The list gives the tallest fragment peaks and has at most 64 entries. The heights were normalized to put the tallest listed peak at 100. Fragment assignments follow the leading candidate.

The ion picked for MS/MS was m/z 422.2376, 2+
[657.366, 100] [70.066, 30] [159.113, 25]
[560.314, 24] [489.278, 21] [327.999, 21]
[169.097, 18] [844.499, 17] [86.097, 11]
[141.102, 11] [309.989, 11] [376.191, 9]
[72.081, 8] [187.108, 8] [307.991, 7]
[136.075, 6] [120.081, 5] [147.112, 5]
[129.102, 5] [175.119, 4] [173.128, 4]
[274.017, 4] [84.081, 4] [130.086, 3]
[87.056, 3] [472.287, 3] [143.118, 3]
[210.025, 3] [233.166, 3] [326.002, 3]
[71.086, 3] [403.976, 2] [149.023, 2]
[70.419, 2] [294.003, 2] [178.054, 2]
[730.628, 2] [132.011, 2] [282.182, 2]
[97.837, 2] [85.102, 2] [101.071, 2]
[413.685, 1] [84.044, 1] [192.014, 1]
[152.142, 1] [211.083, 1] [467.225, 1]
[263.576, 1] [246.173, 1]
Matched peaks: y(6) (657.37); imm. P (70.07); a(2) (159.11); y(5) (560.31); y(4) (489.28); b(2)-H2O (169.10); imm. L/I (86.10); y(3) (376.19); imm. V (72.08); b(2) (187.11); y(1) (175.12); imm. N (87.06); internal PAI (282.18)
Top candidate: SVPAISNR
How sure: secure, 99%
PTMs: none; Chemical formula: C35H62N12O12; Theoretical neutral mass: 842.4610 Da; Intensity explained: 64%; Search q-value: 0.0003; Observed mass: 842.461 Da; Order not shown by the fragments: S1-V2, S6-N7

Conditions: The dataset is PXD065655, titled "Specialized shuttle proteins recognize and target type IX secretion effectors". Taxonomy: Flavobacterium johnsoniae. The sample: strain: CJ1827 (streptomycin-resistant derivative of ATCC 17061); material: cell lysate; medium: Casitone Yeast Extract (CYE); extract: anti-GFP co-immunoprecipitation after DSSO cross-linking. enzyme=trypsin. The measurements were made on Q Exactive Plus. Peaks come from MaxQuant's processed lists, in which most multiply charged fragments are given as 1+.